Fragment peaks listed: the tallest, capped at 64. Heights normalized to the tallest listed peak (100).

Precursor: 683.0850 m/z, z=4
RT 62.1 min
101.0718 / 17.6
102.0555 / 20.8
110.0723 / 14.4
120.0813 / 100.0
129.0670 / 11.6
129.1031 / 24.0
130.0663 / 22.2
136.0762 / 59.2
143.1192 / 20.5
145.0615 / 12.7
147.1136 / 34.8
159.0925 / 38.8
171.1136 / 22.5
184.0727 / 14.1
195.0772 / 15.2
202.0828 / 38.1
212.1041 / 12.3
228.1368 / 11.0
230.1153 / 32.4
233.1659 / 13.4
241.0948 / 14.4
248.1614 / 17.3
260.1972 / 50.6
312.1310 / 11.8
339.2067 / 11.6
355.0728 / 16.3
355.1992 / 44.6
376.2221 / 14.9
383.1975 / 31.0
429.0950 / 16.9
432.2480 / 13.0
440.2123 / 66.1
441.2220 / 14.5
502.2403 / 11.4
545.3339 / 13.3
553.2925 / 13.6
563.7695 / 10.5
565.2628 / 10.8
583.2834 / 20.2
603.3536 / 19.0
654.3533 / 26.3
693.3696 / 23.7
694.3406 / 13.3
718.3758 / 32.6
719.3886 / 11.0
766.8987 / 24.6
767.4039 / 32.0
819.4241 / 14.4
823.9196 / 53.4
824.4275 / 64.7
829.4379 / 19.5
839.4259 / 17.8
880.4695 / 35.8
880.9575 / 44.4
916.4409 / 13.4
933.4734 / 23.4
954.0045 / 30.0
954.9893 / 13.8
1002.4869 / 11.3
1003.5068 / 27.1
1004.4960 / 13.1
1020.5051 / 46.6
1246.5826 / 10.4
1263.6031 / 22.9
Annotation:
  102.06 imm E
  110.07 imm H
  120.08 imm F
  129.10 y1-H2O
  136.08 imm Y
  147.11 y1
  184.07 b3-H2O
  202.08 b3
  241.09 b4-H2O
  260.20 y2
  312.13 b5-H2O
  432.25 y4
  545.33 y5
  693.37 y12²⁺
  766.90 y13²⁺
  767.40 y13²⁺ isotope
  823.92 y14²⁺
  824.43 y14²⁺ isotope
  880.47 y15²⁺
  954.00 y16²⁺
Match: GGSGAESNYFINFSTRPDHFIGDLK
Estimated probability: 90%
PTMs: none | Intensity explained: 43% | Bond coverage: 10 of 24 | From protein: Threonine--tRNA ligase, mitochondrial (MST1, P07236) | Measured neutral mass: 2728.311 Da | Stretches of unproven order: G1-S3, G4-Y9, S14-F20, G22-D23

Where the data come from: The sample was obtained from Saccharomyces cerevisiae. Sample conditions: material: mitochondria; genotype: wild type; method: Orbitrap Exploris 480, DDA positive mode. Proteins were digested with trypsin. Fragmentation used: HCD.